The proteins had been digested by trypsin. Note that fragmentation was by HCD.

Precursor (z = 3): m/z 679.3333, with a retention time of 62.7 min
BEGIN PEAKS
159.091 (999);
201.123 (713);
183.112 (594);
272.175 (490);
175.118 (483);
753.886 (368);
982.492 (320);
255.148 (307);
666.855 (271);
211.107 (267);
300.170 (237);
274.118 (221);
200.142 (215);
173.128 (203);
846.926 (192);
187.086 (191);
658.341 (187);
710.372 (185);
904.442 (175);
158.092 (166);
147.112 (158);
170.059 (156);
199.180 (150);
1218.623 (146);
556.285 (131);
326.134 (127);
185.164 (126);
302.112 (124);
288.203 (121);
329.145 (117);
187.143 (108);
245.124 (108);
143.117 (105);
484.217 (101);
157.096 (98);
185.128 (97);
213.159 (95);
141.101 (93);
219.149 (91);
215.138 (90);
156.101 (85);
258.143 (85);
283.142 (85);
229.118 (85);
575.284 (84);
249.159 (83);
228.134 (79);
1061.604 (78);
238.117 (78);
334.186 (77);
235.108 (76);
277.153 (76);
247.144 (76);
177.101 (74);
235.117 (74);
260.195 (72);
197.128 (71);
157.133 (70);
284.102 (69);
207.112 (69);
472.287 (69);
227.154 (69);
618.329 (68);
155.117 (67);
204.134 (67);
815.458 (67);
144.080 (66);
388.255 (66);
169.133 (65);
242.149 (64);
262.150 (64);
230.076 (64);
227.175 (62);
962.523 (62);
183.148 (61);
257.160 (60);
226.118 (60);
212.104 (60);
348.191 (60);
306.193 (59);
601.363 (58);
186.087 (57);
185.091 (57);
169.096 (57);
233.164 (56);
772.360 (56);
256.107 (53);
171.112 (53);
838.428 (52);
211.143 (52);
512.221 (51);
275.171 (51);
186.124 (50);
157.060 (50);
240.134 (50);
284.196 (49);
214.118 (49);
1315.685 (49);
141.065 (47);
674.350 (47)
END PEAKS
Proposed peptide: EVDWSSPPRPLSEFFSR, confident
Modified residues: none
Elemental formula: C93H134N24O28
Monoisotopic mass: 2034.9799 Da
Error: -0.9 ppm
Explained intensity: 46%
Cleavages seen: 11 of 16
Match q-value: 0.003
Measured neutral mass: 2034.978 Da
Stretches of unproven order: E1-V2, P8-R9, P10-L11, S12-E13
Peak assignments: 159.091 = imm(W) | 201.123 = a2 | 175.118 = y1 | 753.886 = y13++ | 982.492 = y8 | 666.855 = y11++ | 211.107 = b2-H2O | 274.118 = internal WS | 846.926 = y14++ | 658.341 = y11-NH3++ | 710.372 = y12++ | 904.442 = y15++ | 158.092 = y1-NH3 | 1218.623 = y10-NH3 | 556.285 = y4 | 326.134 = b3-H2O | 302.112 = internal DW | 245.124 = y2-NH3 | 157.096 = internal SP-CO | 229.118 = b2 | 235.108 = internal FS | 207.112 = internal FS-CO | 618.329 = y10++ | 262.150 = y2 | 183.148 = internal PL-CO | 185.091 = internal SP | 772.360 = y6 | 256.107 = internal WS-H2O | 211.143 = internal PL | 1315.685 = y11-NH3